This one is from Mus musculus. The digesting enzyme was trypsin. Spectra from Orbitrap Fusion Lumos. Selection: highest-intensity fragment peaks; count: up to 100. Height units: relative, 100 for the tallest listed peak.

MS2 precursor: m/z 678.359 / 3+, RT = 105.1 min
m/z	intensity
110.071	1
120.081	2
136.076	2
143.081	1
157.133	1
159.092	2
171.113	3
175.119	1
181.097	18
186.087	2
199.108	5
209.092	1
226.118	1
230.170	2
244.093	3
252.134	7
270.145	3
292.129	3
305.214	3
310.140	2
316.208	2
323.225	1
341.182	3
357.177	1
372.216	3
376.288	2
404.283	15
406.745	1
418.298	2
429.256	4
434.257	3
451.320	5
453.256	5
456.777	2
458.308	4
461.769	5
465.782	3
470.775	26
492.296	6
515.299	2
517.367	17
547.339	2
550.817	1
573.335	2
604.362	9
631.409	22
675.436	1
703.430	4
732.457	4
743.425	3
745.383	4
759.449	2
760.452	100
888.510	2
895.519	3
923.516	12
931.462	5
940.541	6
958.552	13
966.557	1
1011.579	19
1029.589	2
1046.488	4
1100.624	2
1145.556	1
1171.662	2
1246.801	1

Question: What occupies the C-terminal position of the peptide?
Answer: Arginine, symbol R.

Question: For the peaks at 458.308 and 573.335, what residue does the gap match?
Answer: Gap 115.027: aspartate (D), residue mass 115.027.

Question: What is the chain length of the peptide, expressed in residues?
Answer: The peptide is 16 residues long.

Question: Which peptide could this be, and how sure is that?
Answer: [+304.2071]-ELGVGQVDWGDDLGLR
Confidence in the match: confident
Also possible: nothing close

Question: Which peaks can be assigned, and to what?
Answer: y1 175.119 | y4 458.308 | y5 573.335 | y7 745.383 | y8 931.462 | y9 1046.488 | y10 1145.556 | b1 434.257 | b2 547.339 | b3 604.362 | b4 703.430 | b5 760.452 | b6 888.510 | a4 675.436 | a5 732.457 | W immonium 159.092 | whole tag 305.214

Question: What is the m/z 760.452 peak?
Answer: That peak, m/z 760.452, is b5: the first 5 residues (ELGVG), charge 1+.

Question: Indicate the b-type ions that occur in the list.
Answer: b1, b2, b3, b4, b5 and b6.